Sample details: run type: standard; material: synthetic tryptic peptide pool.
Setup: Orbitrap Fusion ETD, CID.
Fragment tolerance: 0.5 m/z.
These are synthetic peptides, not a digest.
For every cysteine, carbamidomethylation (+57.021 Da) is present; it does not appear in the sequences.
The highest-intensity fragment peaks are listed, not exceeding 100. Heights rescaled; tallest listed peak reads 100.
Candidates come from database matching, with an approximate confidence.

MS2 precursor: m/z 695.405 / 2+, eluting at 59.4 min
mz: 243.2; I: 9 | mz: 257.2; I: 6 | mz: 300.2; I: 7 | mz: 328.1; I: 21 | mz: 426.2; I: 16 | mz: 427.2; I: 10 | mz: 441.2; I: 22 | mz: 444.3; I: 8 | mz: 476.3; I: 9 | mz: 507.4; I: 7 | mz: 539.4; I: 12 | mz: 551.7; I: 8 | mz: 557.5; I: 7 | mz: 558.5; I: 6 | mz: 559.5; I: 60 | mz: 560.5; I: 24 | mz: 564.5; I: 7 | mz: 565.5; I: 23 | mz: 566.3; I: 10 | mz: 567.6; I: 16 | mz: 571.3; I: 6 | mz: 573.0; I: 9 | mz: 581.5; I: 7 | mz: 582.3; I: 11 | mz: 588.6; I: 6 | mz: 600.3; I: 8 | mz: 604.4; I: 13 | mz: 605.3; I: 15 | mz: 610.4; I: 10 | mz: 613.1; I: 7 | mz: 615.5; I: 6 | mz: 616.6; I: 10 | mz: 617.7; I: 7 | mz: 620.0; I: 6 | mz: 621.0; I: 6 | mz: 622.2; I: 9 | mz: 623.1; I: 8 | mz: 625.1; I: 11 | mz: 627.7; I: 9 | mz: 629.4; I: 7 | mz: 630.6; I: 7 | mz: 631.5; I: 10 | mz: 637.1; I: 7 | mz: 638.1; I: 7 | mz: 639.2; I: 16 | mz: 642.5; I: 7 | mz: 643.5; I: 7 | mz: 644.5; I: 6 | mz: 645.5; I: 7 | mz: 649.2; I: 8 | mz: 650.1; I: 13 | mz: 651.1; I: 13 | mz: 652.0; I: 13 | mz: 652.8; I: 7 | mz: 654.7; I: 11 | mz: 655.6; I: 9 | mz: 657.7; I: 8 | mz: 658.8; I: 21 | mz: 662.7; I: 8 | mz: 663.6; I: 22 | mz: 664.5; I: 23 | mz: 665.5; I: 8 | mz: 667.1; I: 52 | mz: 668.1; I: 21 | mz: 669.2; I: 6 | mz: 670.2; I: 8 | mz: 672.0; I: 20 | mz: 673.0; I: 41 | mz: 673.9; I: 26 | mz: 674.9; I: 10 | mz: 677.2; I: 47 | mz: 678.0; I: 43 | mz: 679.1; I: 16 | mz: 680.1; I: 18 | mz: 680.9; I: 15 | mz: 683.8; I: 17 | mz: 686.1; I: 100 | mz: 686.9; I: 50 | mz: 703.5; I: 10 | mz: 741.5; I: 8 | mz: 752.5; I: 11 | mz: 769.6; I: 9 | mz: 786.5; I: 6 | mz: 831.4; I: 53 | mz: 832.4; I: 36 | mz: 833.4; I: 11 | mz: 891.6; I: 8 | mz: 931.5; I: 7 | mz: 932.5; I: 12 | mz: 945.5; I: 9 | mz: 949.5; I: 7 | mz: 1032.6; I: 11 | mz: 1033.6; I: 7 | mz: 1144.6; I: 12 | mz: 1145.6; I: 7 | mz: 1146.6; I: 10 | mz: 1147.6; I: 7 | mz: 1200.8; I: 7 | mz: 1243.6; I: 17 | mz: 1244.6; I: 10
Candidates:
#1 LFPSLEVKELSK	0.99
Modifications: none
Chemical formula: C65H108N14O19
Bonds covered: 8 of 11
Precursor neutral mass: 1388.795 Da
Peptide ends: one end was not made by the enzyme
Fragment matches:
243.2 → b2-H2O
476.3 → y4
565.5 → y10^2
604.4 → y5
686.1 → precursor-H2O^2
703.5 → y6
786.5 → b7
832.4 → y7
833.4 → y7 13C
945.5 → y8
1032.6 → y9
1033.6 → y9 13C
1243.6 → b11
1244.6 → b11 13C